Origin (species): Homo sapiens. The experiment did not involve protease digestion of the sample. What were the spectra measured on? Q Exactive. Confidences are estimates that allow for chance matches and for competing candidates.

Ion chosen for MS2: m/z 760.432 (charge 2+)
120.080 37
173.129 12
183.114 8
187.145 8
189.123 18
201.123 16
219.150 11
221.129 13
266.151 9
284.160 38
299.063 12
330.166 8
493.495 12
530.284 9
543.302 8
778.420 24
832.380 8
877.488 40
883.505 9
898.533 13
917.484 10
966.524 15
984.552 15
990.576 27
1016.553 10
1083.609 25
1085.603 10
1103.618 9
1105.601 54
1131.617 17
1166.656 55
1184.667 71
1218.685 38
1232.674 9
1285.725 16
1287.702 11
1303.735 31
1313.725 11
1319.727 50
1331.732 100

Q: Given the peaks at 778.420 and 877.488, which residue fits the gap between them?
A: The spacing comes out at 99.068. That corresponds to valine (V), residue mass 99.068.

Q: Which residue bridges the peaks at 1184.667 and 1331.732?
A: The peaks are 147.065 apart, matching phenylalanine (F) with residue mass 147.068.

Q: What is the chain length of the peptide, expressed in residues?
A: Residues: 14.

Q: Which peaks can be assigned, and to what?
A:
  120.08 imm(F)
  173.13 a2
  183.11 b2-H2O
  189.12 y2
  201.12 b2
  284.16 b3-H2O
  330.17 int TLD
  530.28 b5
  778.42 y7
  877.49 y8
  898.53 b8
  990.58 y9
  1083.61 b10
  1105.60 y10
  1166.66 b11-H2O
  1184.67 b11
  1218.69 y11
  1303.74 a12
  1313.73 b12-H2O
  1319.73 y12
  1331.73 b12

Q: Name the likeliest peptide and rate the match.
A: VTTLDIVRANTFVA
How sure: 0.99
Alternatives: none

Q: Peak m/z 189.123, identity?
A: m/z 189.123 is assigned as y2, that is, the last 2 residues (VA), charge 1+.